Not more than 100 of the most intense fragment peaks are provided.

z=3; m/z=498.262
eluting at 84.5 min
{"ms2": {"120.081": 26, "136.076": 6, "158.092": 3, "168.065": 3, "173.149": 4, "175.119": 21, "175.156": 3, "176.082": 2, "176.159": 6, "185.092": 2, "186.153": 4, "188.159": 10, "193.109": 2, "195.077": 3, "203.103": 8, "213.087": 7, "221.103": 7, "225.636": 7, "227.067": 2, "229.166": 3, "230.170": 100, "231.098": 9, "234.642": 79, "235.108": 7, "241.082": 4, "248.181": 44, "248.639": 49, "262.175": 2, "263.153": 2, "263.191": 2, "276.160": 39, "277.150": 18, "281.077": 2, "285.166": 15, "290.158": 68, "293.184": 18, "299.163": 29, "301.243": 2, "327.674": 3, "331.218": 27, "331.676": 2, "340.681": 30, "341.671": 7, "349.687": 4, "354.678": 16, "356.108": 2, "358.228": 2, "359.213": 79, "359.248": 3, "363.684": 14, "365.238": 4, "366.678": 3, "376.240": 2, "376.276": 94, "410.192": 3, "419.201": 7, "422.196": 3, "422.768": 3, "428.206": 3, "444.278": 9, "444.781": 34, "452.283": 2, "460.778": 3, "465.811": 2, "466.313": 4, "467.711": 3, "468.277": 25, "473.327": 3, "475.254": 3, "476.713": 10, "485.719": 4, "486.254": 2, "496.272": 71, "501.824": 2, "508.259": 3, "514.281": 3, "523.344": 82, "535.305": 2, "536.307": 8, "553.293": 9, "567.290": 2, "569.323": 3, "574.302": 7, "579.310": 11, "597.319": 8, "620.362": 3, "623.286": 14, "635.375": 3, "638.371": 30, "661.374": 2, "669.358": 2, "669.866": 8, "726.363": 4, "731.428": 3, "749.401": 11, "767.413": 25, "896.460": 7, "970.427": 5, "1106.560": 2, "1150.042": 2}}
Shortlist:
  [TMT6plex]-EHTEEDFK[TMT6plex]: 0.99
Monoisotopic mass: 1491.7611 Da
Intensity explained: 62%
Protein: Large ribosomal subunit protein mL48 (MRPL48, Q96GC5)
Taxon: Homo sapiens
Precursor neutral mass: 1491.764 Da
Order not fixed by the main ion series: none
Explained peaks: 120.081 is immonium F, 203.103 is internal TE-CO, 213.087 is internal TE-H2O, 230.170 is whole tag, 231.098 is internal TE, 248.639 is b2^2, 262.175 is y2^2, 290.158 is b3-H2O^2, 299.163 is b3^2, 331.218 is a1, 354.678 is b4-H2O^2, 359.213 is b1, 359.248 is y1-NH3, 363.684 is b4^2, 376.276 is y1, 419.201 is b5-H2O^2, 428.206 is b5^2, 468.277 is a2, 476.713 is b6-H2O^2, 485.719 is b6^2, 496.272 is b2, 523.344 is y2, 569.323 is a3, 579.310 is b3-H2O, 597.319 is b3, 620.362 is y3-H2O, 638.371 is y3, 726.363 is b4, 749.401 is y4-H2O, 767.413 is y4, 896.460 is y5, 970.427 is b6

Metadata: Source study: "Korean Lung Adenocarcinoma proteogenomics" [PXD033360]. The sample originates from Homo sapiens. Recorded for this sample: material: lung tissue; clinical group: never-smoker lung adenocarcinoma without EGFR or ALK alteration; extract: tryptic peptides, high-pH reversed-phase fraction, global proteome; fraction: 3. enzyme=trypsin. Instrument and fragmentation method: Q Exactive, HCD.